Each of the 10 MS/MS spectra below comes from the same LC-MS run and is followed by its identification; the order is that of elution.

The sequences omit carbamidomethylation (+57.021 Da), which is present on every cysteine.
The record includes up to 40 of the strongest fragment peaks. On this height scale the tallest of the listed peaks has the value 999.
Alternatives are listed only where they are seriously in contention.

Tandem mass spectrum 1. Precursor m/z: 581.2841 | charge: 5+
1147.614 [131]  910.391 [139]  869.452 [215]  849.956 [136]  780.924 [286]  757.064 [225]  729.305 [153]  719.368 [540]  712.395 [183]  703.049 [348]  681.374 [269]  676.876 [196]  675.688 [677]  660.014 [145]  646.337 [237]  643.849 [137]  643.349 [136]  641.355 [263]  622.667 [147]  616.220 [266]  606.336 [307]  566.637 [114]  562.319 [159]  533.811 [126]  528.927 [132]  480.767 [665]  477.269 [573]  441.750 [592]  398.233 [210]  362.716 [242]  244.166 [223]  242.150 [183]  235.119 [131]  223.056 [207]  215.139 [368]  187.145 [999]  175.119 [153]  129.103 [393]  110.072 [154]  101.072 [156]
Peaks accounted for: y21(3+) at 675.688 | y9(2+) at 441.750 | y10(2+) at 477.269 | y22(3+) at 719.368 | y17(2+) at 780.924 | b6-H2O at 616.220 | y14(2+) at 641.355 | y7(2+) at 362.716 | y23(3+) at 757.064 | y8(2+) at 398.233 | y15(2+) at 676.876 | y16(2+) at 712.395 | int(AGL) at 242.150 | y12(2+) at 562.319 | a1 at 101.072 | H immonium at 110.072 | b7-H2O at 729.305 | y1 at 175.119 | b18-NH3(2+) at 910.391 | y11(2+) at 533.811 | y18(3+) at 566.637
Candidates:
- QSSDSELMAQQHHAASAGLASAAGPARPR - 0.99
PTMs: none; Neutral mass: 2901.384 Da

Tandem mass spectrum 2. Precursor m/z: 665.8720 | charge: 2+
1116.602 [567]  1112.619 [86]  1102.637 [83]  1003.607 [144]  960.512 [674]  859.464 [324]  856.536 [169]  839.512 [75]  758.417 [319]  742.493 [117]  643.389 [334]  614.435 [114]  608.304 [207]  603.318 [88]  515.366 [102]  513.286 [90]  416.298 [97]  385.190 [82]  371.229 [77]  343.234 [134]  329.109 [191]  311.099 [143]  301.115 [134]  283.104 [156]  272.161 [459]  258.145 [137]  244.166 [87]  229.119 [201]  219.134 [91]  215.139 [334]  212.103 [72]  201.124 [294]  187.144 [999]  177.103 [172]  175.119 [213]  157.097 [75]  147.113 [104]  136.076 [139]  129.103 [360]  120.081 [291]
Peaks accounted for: a2 at 187.144 | y9 at 960.512 | y11 at 1116.602 | b3 at 272.161 | int(GV-CO) at 129.103 | b2 at 215.139 | y6 at 643.389 | y8 at 859.464 | y7 at 758.417 | int(VT) at 201.124 | y1 at 175.119 | int(GVT) at 258.145 | a4 at 343.234 | a3 at 244.166 | b4 at 371.229 | int(GV) at 157.097
Candidates:
- TIGVTTN[Deamidated]GINLAR - 0.99
PTMs: deamidation on N7; Neutral mass: 1329.729 Da

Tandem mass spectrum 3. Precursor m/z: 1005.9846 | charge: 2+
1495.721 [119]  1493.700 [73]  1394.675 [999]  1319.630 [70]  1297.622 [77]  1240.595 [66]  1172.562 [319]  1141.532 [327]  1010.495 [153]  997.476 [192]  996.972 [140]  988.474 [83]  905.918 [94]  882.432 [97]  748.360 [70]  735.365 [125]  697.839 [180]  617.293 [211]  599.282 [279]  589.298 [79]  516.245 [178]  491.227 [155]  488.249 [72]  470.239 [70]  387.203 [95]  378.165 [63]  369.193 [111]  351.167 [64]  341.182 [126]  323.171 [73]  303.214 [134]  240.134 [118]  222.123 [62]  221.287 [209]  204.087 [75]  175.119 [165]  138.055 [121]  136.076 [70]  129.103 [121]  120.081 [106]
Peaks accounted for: y12 at 1394.675 | y9 at 1141.532 | b5-H2O at 599.282 | b5 at 617.293 | precursor-NH3(2+) at 997.476 | y12(2+) at 697.839 | b4 at 516.245 | y1 at 175.119 | y8 at 1010.495 | precursor-H2O(2+) at 996.972 | y2 at 303.214 | y6 at 735.365 | y13 at 1495.721 | b2 at 240.134 | b3-H2O at 369.193 | F immonium at 120.081 | y7 at 882.432 | b3 at 387.203 | a5 at 589.298 | y11 at 1297.622 | a4 at 488.249 | y13(2+) at 748.360 | y10 at 1240.595 | int(FET) at 378.165 | b2-H2O at 222.123
Candidates:
- [Gln->pyro-Glu]-QKFETPGVMQFSSEEKR - 0.99
PTMs: cyclisation to pyroglutamate on the N-terminus; Neutral mass: 2009.955 Da

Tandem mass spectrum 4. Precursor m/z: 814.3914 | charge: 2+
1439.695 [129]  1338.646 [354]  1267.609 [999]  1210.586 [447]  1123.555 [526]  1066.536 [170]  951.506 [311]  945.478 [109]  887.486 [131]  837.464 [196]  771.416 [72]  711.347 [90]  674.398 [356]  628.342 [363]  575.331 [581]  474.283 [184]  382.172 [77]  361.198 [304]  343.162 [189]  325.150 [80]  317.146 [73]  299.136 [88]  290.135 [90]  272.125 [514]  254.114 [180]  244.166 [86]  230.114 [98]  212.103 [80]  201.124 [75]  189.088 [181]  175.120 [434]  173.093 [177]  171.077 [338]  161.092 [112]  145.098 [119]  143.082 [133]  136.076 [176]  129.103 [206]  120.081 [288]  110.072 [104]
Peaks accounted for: y11 at 1267.609 | y4 at 575.331 | y9 at 1123.555 | b3-H2O at 272.125 | y10 at 1210.586 | y1 at 175.120 | y5 at 674.398 | y12 at 1338.646 | b2-H2O at 171.077 | y7 at 951.506 | y2 at 361.198 | y6 at 837.464 | b4-H2O at 343.162 | y3 at 474.283 | b2 at 189.088 | int(TA) at 173.093 | Y immonium at 136.076 | y8 at 1066.536 | y13 at 1439.695 | int(TA-CO) at 145.098 | a2 at 161.092 | int(TAG) at 230.114 | y13-H2O(2+) at 711.347 | b3 at 290.135 | int(TAG-H2O) at 212.103 | int(VT) at 201.124 | int(STAG) at 317.146
Candidates:
- TSTAGSGDNYVTLWR - 0.99
PTMs: none; Neutral mass: 1626.768 Da

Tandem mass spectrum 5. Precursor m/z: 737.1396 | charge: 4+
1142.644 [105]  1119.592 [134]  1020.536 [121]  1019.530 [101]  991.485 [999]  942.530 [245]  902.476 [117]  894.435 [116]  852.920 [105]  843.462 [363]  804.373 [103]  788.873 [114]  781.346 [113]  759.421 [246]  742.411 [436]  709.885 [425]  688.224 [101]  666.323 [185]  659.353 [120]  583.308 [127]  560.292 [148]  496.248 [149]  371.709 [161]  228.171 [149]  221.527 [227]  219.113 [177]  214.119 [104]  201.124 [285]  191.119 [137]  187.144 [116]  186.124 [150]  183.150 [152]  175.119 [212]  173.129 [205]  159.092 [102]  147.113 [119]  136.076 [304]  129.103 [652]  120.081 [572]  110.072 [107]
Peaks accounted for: F immonium at 120.081 | y6 at 742.411 | y7 at 843.462 | y8 at 942.530 | y1 at 175.119 | y6(2+) at 371.709 | b12(2+) at 788.873 | y10 at 1142.644 | b13(2+) at 852.920 | W immonium at 159.092
Candidates:
- RKQDEWIKFDDDKVSIVTPEDILR - 0.90
PTMs: none; Neutral mass: 2944.529 Da

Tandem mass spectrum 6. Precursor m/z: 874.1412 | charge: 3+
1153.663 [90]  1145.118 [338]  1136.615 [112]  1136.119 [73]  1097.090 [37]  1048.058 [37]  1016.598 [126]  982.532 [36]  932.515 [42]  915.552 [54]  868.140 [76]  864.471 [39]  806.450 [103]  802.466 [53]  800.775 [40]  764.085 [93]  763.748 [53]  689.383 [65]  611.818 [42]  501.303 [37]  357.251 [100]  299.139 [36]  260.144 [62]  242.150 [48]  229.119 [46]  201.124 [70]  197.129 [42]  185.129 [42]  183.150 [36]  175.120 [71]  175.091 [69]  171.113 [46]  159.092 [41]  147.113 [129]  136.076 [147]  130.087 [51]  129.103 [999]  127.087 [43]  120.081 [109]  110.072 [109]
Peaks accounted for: y1-H2O at 129.103 | y21(2+) at 1145.118 | y1 at 147.113 | y10 at 1016.598 | y21-H2O(2+) M+1 at 1136.615 | H immonium at 110.072 | y22(3+) at 806.450 | y3 at 357.251 | y21(3+) M+1 at 764.085 | y11 at 1153.663 | precursor-NH3(3+) at 868.140 | y21-H2O(2+) at 1136.119 | int(SL) at 201.124 | a2 at 175.091 | y7 at 689.383 | int(MK) at 260.144 | y9 at 915.552 | y8 at 802.466 | y21(3+) at 763.748 | y1-NH3 at 130.087 | y5-H2O(2+) at 242.150 | int(VE) at 229.119 | b11(2+) at 611.818 | int(PV) at 197.129 | y5 at 501.303 | y18(2+) at 982.532
Candidates:
- AMKPVETHSLQMLHTILSTGSPLK isolated at M+1 - 0.90
PTMs: none; Neutral mass: 2619.402 Da (M+1 peak)

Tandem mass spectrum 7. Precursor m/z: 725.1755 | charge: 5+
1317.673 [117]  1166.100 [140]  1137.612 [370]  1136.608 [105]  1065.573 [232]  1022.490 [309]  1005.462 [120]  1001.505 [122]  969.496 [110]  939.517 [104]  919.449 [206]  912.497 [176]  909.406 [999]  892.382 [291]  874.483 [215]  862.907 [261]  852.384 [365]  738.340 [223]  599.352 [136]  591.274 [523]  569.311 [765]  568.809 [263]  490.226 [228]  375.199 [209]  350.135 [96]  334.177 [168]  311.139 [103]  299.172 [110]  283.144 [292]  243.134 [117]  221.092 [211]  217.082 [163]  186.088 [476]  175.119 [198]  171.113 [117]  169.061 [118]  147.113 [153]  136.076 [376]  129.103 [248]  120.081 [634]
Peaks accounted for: y8 at 909.406 | F immonium at 120.081 | y5 at 591.274 | b2 at 186.088 | y7 at 852.384 | y9 at 1022.490 | y8-NH3 at 892.382 | y4 at 490.226 | y6 at 738.340 | y3 at 375.199 | y1 at 175.119 | int(TD) at 217.082 | y9-NH3 at 1005.462 | b2-NH3 at 169.061 | int(IG) at 171.113 | b12 at 1317.673 | int(LE) at 243.134 | b3 at 299.172
Candidates:
- ANLEAFTVDKDITLTNDKPATAIGVIGNFTDAER isolated at M+1 - 0.90
PTMs: none; Neutral mass: 3620.841 Da (M+1 peak)

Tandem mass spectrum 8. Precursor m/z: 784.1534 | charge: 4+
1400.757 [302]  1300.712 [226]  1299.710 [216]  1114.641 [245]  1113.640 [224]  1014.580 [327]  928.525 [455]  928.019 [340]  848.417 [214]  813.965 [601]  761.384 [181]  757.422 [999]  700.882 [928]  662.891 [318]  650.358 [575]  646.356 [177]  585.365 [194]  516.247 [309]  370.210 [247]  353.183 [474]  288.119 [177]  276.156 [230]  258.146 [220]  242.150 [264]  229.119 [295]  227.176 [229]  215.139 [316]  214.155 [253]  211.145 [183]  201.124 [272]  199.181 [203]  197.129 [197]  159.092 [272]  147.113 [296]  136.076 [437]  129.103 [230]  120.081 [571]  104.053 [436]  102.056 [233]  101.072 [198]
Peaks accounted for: y13(2+) at 757.422 | y12(2+) at 700.882 | y14(2+) at 813.965 | y11(2+) at 650.358 | b3-NH3 at 353.183 | y16(2+) M+1 at 928.525 | Y immonium at 136.076 | M immonium at 104.053 | y16(2+) at 928.019 | y8 at 1014.580 | int(LT) at 215.139 | b4-NH3 at 516.247 | y12 at 1400.757 | y1 at 147.113 | int(LD) at 229.119 | W immonium at 159.092 | int(LD-CO) at 201.124 | b2 at 242.150 | a2 at 214.155 | b3 at 370.210 | y9 M+1 at 1114.641 | E immonium at 102.056 | y2 at 276.156 | y1-H2O at 129.103 | int(LL) at 227.176 | y11 M+1 at 1300.712 | y9 at 1113.640 | y2-H2O at 258.146 | y11 at 1299.710 | b7 at 848.417 | int(LL-CO) at 199.181 | a1 at 101.072 | int(LT-H2O) at 197.129 | y5 at 585.365 | int(PL) at 211.145 | b6 at 761.384 | int(TGE) at 288.119 | b5 at 646.356
Candidates:
- QIQYLDSMNGEDLLLTGEVSWRPLVEK - 0.99
PTMs: none; Neutral mass: 3132.584 Da

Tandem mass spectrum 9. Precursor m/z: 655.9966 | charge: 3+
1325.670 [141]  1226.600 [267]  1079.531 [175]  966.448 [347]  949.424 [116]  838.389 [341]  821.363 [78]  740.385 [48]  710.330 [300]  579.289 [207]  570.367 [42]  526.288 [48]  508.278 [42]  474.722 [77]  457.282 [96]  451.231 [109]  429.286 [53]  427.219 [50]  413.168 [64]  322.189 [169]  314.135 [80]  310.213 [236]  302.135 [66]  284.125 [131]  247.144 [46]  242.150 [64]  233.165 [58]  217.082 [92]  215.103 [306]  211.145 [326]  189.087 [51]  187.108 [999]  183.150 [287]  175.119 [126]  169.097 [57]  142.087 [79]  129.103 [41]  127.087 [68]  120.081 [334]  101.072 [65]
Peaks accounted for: a2 at 187.108 | y7 at 966.448 | y6 at 838.389 | F immonium at 120.081 | int(PI) at 211.145 | b2 at 215.103 | y5 at 710.330 | int(PI-CO) at 183.150 | y9 at 1226.600 | int(PIV) at 310.213 | y4 at 579.289 | y8 at 1079.531 | y2 at 322.189 | y10 at 1325.670 | b3-H2O at 284.125 | y1 at 175.119 | y7-NH3 at 949.424 | y3 at 451.231 | int(PIVF) at 457.282 | int(SE) at 217.082 | int(SEP) at 314.135 | y6-NH3 at 821.363 | y7-H2O(2+) at 474.722 | b3 at 302.135 | Q immonium at 101.072 | b4-H2O at 413.168 | int(LQ) at 242.150 | int(SE-CO) at 189.087 | int(SEPI) at 427.219 | b7 at 740.385 | int(VF) at 247.144 | int(PIVFL) at 570.367
Candidates:
- DVSEPIVFLQQMQEFR - 0.99
PTMs: none; Neutral mass: 1964.968 Da

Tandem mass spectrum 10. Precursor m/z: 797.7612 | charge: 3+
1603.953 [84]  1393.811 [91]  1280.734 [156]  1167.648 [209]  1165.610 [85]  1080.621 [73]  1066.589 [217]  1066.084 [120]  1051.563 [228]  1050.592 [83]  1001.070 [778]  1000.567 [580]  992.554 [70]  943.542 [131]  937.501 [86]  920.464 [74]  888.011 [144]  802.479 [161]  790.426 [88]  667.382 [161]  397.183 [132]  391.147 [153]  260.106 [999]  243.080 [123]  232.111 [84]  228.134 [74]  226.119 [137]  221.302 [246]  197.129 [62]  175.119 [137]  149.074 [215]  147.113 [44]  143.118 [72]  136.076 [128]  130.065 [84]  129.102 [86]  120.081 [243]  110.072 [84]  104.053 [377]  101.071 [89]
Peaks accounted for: b2 at 260.106 | y18(2+) M+1 at 1001.070 | y18(2+) at 1000.567 | M immonium at 104.053 | y19(2+) M+1 at 1066.589 | y10 at 1167.648 | y18(3+) at 667.382 | y14(2+) at 802.479 | y11 at 1280.734 | b3 at 391.147 | y16(2+) at 888.011 | int(PQ) at 226.119 | y1 at 175.119 | int(PQGN) at 397.183 | b2-NH3 at 243.080 | y19(2+) at 1066.084 | y12 at 1393.811 | Q immonium at 101.071 | a2 at 232.111 | y14 at 1603.953 | H immonium at 110.072 | y9 at 1080.621
Candidates:
- MQMPQGNPLLLSHTLQELLAR isolated at M+1 - 0.90
PTMs: none; Neutral mass: 2390.262 Da (M+1 peak)

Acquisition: In terms of species, the sample is from Homo sapiens. The proteins had been digested by trypsin. The method of fragmentation was HCD.